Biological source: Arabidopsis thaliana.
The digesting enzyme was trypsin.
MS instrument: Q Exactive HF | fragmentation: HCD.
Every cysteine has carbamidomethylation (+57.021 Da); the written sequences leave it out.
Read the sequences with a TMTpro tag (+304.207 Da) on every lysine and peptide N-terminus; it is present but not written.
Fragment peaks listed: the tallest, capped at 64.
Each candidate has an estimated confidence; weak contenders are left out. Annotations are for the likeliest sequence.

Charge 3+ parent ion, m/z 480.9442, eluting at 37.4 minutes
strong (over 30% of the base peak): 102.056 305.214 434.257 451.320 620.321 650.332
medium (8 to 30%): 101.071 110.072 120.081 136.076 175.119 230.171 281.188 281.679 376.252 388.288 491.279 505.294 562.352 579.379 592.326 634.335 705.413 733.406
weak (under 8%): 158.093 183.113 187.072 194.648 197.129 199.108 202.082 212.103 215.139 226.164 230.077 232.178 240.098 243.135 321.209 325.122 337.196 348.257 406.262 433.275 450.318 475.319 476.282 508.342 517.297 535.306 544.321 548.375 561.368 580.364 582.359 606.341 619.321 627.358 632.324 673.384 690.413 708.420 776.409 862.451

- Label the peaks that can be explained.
  y1 (451.320), y1^2+ (226.164), y2 (579.379), y3 (708.420), b1 (434.257), b2 (491.279), b3 (620.321), b4 (733.406), b5 (862.451), y2-H2O (561.368), y2-NH3 (562.352), y2-NH3^2+ (281.679), y3-H2O (690.413), a1 (406.262), a3 (592.326), a4 (705.413), internal GE (187.072), internal EL-CO (215.139), internal EL (243.135), immonium Q (101.071), immonium E (102.056), whole tag (305.214)

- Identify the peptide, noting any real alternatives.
  EGELEQK (98%)

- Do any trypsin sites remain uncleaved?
  No, none.

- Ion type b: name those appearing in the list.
  b1, b2, b3, b4 and b5.

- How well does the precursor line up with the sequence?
  The m/z should be 480.9445 in theory, so the error is -0.6 ppm.

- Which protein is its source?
  Monothiol glutaredoxin-S15, mitochondrial (GRXS15, Q8LBK6), residues 154 to 160; number of other genes with the same peptide: 1.